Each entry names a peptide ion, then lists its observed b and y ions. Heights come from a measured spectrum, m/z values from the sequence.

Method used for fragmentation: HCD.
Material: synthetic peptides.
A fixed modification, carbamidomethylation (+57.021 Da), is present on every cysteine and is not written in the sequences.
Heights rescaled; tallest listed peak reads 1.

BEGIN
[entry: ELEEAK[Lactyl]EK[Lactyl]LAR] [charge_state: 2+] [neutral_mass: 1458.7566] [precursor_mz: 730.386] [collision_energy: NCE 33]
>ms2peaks
175.119 : 0.564 y1
243.134 : 0.323 b2
246.156 : 0.368 y2
359.240 : 0.326 y3
372.177 : 0.093 b3
444.761 : 0.064 y6(2+)
480.280 : 0.041 y7(2+)
559.356 : 0.506 y4
688.399 : 0.900 y5
888.515 : 0.911 y6
959.552 : 1.000 y7
1088.595 : 0.792 y8
1217.637 : 0.728 y9
END

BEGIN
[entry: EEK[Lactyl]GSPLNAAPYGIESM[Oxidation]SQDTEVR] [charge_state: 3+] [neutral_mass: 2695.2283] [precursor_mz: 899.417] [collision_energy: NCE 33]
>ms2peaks
175.119 : 0.572 y1
259.092 : 0.130 b2
274.187 : 0.485 y2
350.661 : 0.113 b6(2+)
403.230 : 0.502 y3
459.209 : 0.238 b3
464.225 : 0.228 b8(2+)
499.743 : 0.132 b9(2+)
504.278 : 0.582 y4
603.262 : 0.308 b5
619.305 : 0.436 y5
747.363 : 0.244 y6
813.399 : 0.318 b7
814.367 : 0.706 y14(2+)
834.395 : 1.000 y7
927.442 : 0.210 b8
981.431 : 0.341 y8
998.479 : 0.182 b9
1068.463 : 0.831 y9
1166.569 : 0.094 b11
1197.505 : 0.867 y10
1310.589 : 0.261 y11
1367.611 : 0.566 y12
1386.654 : 0.097 b13
1530.674 : 0.181 y13
1627.727 : 0.639 y14
END

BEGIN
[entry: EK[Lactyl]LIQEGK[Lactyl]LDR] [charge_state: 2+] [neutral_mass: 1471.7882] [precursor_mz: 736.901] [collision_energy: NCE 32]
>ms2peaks
175.119 : 0.414 y1
290.146 : 0.078 y2
330.166 : 0.515 b2
395.209 : 0.010 y6(2+)
403.230 : 0.107 y3
443.250 : 0.312 b3
459.238 : 0.099 y7(2+)
515.780 : 0.027 y8(2+)
556.334 : 0.039 b4
603.346 : 0.053 y4
660.367 : 0.362 y5
672.380 : 0.003 y10(2+)
684.393 : 0.008 b5
789.410 : 0.337 y6
870.457 : 0.035 b7
917.469 : 1.000 y7
1030.553 : 0.620 y8
1070.573 : 0.008 b8
1143.637 : 0.542 y9
END

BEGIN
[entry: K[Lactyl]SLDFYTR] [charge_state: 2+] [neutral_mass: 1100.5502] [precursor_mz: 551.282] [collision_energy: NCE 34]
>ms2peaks
175.119 : 0.140 y1
276.167 : 0.069 y2
288.155 : 0.170 b2
401.239 : 0.076 b3
439.230 : 0.130 y3
516.266 : 0.043 b4
586.298 : 0.586 y4
701.325 : 0.477 y5
814.409 : 0.736 y6
901.441 : 1.000 y7
927.446 : 0.006 b7
END

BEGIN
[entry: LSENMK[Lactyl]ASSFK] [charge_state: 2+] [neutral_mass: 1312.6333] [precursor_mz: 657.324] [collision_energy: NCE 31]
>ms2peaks
147.113 : 0.354 y1
201.123 : 0.679 b2
294.181 : 0.351 y2
330.166 : 0.097 b3
381.213 : 0.290 y3
435.723 : 0.051 y7(2+)
444.209 : 0.180 b4
468.245 : 0.548 y4
492.745 : 0.048 y8(2+)
539.282 : 1.000 y5
575.249 : 0.136 b5
600.782 : 0.003 y10(2+)
739.398 : 0.872 y6
775.365 : 0.019 b6
846.403 : 0.015 b7
870.439 : 0.540 y7
933.435 : 0.014 b8
984.482 : 0.742 y8
1020.467 : 0.050 b9
1113.525 : 0.583 y9
1200.557 : 0.534 y10
END

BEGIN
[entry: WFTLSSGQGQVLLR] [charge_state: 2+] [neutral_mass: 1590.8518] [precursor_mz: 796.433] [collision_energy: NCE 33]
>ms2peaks
175.119 : 0.588 y1
288.203 : 0.179 y2
334.155 : 0.372 b2
401.287 : 0.193 y3
435.203 : 0.393 b3
500.355 : 0.101 y4
628.414 : 0.041 y5
685.436 : 0.289 y6
813.494 : 0.134 y7
870.516 : 0.469 y8
957.548 : 0.550 y9
1044.580 : 1.000 y10
1157.664 : 0.333 y11
1258.711 : 0.502 y12
1405.780 : 0.064 y13
END

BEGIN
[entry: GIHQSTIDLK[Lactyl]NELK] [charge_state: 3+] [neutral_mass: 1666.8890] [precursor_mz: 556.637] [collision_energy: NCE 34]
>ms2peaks
147.113 : 0.494 y1
171.113 : 0.146 b2
260.197 : 0.573 y2
308.172 : 0.372 b3
352.203 : 0.083 y5(2+)
389.239 : 0.090 y3
408.745 : 0.080 y6(2+)
436.230 : 0.410 b4
503.282 : 0.672 y4
523.262 : 0.210 b5
624.310 : 0.695 b6
703.398 : 0.966 y5
737.394 : 0.160 b7
816.483 : 0.439 y6
852.421 : 0.375 b8
931.509 : 1.000 y7
965.505 : 0.182 b9
1044.594 : 0.087 y8
END